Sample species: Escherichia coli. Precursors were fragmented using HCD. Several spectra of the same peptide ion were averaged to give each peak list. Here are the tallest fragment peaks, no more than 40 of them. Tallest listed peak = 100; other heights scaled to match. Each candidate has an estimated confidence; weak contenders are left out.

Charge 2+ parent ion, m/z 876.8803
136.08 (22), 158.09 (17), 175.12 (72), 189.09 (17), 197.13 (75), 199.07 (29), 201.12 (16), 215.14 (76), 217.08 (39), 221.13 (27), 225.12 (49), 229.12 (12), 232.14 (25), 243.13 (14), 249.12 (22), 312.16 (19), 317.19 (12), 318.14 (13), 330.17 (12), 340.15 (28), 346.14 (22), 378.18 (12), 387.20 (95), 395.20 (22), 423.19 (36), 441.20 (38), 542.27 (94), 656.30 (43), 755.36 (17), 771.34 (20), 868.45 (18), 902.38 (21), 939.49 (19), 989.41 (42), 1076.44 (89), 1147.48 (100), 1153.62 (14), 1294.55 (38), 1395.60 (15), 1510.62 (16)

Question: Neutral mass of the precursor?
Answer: Neutral mass: 1751.746 Da; formula: (m/z − 1.00728) × 2.

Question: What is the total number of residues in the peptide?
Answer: Its length is 15 residues.

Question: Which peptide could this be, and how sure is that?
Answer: ELDTFASSMNDFYGR
Posterior probability: 99%

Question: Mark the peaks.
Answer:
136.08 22 immonium Y
158.09 17 y1-NH3
175.12 72 y1
189.09 17 DT-CO internal
197.13 75 ?
199.07 29 DT-H2O internal
201.12 16 LD-CO internal
215.14 76 a2
217.08 39 DT internal
221.13 27 TF-CO internal
225.12 49 b2-H2O
229.12 12 LD internal
232.14 25 y2
243.13 14 b2
249.12 22 TF internal
312.16 19 ?
317.19 12 ?
318.14 13 ?
330.17 12 a3
340.15 28 b3-H2O
346.14 22 ?
378.18 12 y3-NH3
387.20 95 ?
395.20 22 y3
423.19 36 ?
441.20 38 b4-H2O
542.27 94 y4
656.30 43 ?
755.36 17 ?
771.34 20 y6
868.45 18 ?
902.38 21 y7
939.49 19 ?
989.41 42 y8
1076.44 89 y9
1147.48 100 y10
1153.62 14 ?
1294.55 38 y11
1395.60 15 y12
1510.62 16 y13

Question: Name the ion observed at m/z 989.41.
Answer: m/z 989.41 is identified as y8, representing the last 8 residues (SMNDFYGR), charge 1+.

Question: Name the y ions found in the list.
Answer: y1, y2, y3, y4, y6, y7, y8, y9, y10, y11, y12 and y13.

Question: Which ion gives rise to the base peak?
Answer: m/z 1147.48 is due to y10, that is, the last 10 residues (ASSMNDFYGR), charge 1+.